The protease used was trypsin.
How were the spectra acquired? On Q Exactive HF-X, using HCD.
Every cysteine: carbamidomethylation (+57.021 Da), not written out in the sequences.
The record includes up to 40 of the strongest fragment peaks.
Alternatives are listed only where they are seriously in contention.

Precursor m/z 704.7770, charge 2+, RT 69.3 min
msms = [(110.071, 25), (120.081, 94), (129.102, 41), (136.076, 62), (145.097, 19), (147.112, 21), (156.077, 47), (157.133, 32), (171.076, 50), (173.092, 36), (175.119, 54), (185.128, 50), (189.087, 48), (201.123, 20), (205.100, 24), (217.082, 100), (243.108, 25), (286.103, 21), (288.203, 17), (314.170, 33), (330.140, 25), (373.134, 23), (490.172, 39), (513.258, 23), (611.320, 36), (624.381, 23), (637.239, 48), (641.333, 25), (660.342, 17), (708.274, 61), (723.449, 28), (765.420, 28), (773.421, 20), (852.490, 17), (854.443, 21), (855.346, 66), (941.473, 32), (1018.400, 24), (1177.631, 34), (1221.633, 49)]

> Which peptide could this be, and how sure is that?
TDSSYFAFCSSH
Probability correct: 99%
Lower-ranked matches: -

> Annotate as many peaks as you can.
  110.071 imm H
  120.081 imm F
  136.076 imm Y
  156.077 y_1
  189.087 a_2
  217.082 b_2
  243.108 y_2
  286.103 b_3-18
  330.140 y_3
  373.134 b_4-18
  490.172 y_4
  637.239 y_5
  708.274 y_6
  855.346 y_7
  1018.400 y_8

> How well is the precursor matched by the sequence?
The calculated value is m/z 704.7773, and the resulting error is -0.5 ppm.

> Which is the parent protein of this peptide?
SGNH hydrolase-type esterase domain (A0A0F7SKQ8), residues 244 to 255.

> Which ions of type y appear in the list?
y1, y2, y3, y4, y5, y6, y7 and y8.

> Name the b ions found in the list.
b2.